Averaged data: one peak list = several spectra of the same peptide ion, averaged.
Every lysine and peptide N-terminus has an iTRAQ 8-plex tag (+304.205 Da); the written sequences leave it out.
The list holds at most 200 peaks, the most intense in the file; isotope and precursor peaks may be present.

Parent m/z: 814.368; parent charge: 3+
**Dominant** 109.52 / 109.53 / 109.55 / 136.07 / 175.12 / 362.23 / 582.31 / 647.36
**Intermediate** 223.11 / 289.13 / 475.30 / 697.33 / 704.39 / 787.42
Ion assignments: immonium Y 136.07 | y1 175.12 | y2-17 289.13 | b1 362.23 | b2 475.30 | y4 582.31 | b4 647.36 | y5 697.33 | b5 704.39 | b6-18 787.42
First choice: GIGDGTVSYGMDDGDDIYMR (0.90)
Chemical formula: C95[13C]7H157N26[15N]O38S2 | Residues the ladder does not order: G3-D4, T6-D15, I17-M19

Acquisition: The sample comes from Arabidopsis thaliana. Fragmented using HCD.